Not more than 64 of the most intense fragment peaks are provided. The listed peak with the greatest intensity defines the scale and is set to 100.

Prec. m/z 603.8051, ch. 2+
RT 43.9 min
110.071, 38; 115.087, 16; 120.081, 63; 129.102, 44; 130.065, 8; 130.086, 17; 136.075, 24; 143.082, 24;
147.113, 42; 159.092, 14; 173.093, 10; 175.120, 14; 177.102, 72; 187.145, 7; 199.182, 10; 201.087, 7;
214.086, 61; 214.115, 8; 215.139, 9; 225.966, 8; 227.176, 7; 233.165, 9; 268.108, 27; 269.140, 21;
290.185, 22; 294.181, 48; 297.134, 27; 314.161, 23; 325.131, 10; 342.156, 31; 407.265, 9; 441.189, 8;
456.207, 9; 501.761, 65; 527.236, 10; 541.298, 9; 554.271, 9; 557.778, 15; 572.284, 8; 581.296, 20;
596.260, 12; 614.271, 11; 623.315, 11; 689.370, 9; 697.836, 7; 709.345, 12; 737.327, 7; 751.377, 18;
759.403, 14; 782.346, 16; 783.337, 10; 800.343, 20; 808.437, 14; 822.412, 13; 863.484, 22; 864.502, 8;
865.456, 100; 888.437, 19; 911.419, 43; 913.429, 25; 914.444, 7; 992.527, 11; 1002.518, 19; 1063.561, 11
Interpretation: [+57.0215]-FHGGASWIFK
Estimated confidence: leaning
Assignments: immonium H (110.071), immonium F (120.081), y1-H2O+ (129.102), y1-NH3+ (130.086), y1+ (147.113), immonium W (159.092), a1+ (177.102), y2+ (294.181), a2+ (314.161), b2+ (342.156), y3+ (407.265), y9++ (501.761), b5+ (527.236), b6-H2O+ (596.260), b6+ (614.271), b7-H2O+ (782.346), b7+ (800.343), y7+ (808.437), y8+ (865.456), b8+ (913.429), y9+ (1002.518)

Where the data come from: The sample was obtained from Scophthalmus maximus. Sample details: material: liver lipid droplets; time: 48 hours post-injection; treatment: PBS injection (control). Digested with trypsin. Precursors were fragmented using HCD; instrument: Q Exactive HF.